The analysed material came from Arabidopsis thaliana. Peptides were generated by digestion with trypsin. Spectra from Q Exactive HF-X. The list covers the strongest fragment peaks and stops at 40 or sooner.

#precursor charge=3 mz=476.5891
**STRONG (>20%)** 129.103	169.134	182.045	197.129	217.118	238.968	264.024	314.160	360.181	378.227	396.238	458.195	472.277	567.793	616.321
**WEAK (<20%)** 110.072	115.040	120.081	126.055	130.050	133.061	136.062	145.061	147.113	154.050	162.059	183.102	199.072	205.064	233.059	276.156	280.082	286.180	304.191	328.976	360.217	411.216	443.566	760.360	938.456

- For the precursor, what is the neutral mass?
  Taking the proton mass 1.00728 off the m/z and then multiplying by 3 gives 1426.745 Da.

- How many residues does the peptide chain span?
  13 residues in total.

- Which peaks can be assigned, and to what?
  m/z 147.113: y1
m/z 276.156: y2
m/z 472.277: y4
m/z 938.456: y8
m/z 567.793: y10++
m/z 616.321: y11++
m/z 411.216: y11+++
m/z 443.566: y12+++
m/z 197.129: b2
m/z 129.103: y1-H2O
m/z 169.134: a2
m/z 110.072: imm. H

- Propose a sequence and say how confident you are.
  VPPPVEEAHPVEK
Confidence: 99%